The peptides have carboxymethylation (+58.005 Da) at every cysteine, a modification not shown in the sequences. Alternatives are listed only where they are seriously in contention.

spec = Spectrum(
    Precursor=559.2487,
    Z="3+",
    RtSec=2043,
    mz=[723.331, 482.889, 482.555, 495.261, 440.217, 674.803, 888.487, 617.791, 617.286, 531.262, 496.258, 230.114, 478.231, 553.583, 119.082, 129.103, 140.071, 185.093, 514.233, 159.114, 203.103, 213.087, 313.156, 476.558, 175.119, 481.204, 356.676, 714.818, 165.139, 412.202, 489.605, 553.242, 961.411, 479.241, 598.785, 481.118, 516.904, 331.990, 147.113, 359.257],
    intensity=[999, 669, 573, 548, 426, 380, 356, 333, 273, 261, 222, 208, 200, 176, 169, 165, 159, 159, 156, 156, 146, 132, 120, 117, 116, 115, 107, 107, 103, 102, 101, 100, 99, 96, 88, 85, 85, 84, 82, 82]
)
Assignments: 175.12 (y1), 203.10 (a2), 213.09 (b2-H2O), 313.16 (y5++), 356.68 (y6++), 482.56 (y12+++), 482.89 (y12+++ 13C), 553.24 (prec-H2O+++), 553.58 (prec-NH3+++), 617.29 (y10++), 617.79 (y10++ 13C), 674.80 (y11++), 714.82 (y12-NH3++), 723.33 (y12++)
Rank 1: ETPDSYRDSPHSER
Chance of being right: 0.90
Mods: none; Formula: C68H102N22O28; Calculated mass: 1674.7234 Da; Error: +0.5 ppm; Cleavages seen: 6 of 13; From protein: Pro-neuregulin-1, membrane-bound isoform (NRG1, Q02297); Location: 410-423; Taxon: Homo sapiens; Stretches of unproven order: E1-T2, S5-D8, P10-E13

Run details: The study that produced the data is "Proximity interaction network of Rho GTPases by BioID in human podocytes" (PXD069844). The sample originates from Homo sapiens. Conditions of this sample: material: immortalized podocytes, streptavidin pulldown; treatment: BioID bait Rac1; genotype: wild type. Digestion of the proteins employed trypsin. The instrument in this experiment was Orbitrap Fusion.